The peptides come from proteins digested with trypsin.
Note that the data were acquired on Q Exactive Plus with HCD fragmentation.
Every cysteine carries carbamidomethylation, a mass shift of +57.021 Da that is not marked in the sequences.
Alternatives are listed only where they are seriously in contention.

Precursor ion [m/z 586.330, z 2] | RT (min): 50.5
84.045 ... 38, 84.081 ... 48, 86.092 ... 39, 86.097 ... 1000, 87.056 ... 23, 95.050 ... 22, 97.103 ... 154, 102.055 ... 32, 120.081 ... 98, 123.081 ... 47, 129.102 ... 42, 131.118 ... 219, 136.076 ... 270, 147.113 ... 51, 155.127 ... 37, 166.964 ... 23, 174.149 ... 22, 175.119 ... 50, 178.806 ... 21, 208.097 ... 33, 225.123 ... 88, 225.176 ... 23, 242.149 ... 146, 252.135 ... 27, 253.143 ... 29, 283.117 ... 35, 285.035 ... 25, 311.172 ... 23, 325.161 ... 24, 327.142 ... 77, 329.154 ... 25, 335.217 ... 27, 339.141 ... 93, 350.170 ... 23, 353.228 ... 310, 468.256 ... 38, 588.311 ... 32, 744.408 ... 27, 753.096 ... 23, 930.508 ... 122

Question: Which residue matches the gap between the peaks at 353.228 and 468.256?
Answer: A residue mass of 115.027, that of aspartate (D), matches the observed gap of 115.028.

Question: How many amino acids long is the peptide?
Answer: It has 10 residues.

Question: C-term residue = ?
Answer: It is lysine (K).

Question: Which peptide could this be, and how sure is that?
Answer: LQSVYIDPTK(+8)
Match probability: 99%

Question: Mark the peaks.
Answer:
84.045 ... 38 [Q-NH3 immonium], 84.081 ... 48 [?], 86.092 ... 39 [?], 86.097 ... 1000 [L/I immonium], 87.056 ... 23 [?], 95.050 ... 22 [?], 97.103 ... 154 [?], 102.055 ... 32 [?], 120.081 ... 98 [?], 123.081 ... 47 [?], 129.102 ... 42 [?], 131.118 ... 219 [?], 136.076 ... 270 [Y immonium], 147.113 ... 51 [?], 155.127 ... 37 [y1], 166.964 ... 23 [?], 174.149 ... 22 [?], 175.119 ... 50 [?], 178.806 ... 21 [?], 208.097 ... 33 [?], 225.123 ... 88 [b2-NH3], 225.176 ... 23 [?], 242.149 ... 146 [b2], 252.135 ... 27 [?], 253.143 ... 29 [?], 283.117 ... 35 [?], 285.035 ... 25 [?], 311.172 ... 23 [b3-H2O], 325.161 ... 24 [?], 327.142 ... 77 [?], 329.154 ... 25 [?], 335.217 ... 27 [y3-H2O], 339.141 ... 93 [?], 350.170 ... 23 [int SVY], 353.228 ... 310 [y3], 468.256 ... 38 [y4], 588.311 ... 32 [?], 744.408 ... 27 [y6], 753.096 ... 23 [?], 930.508 ... 122 [y8]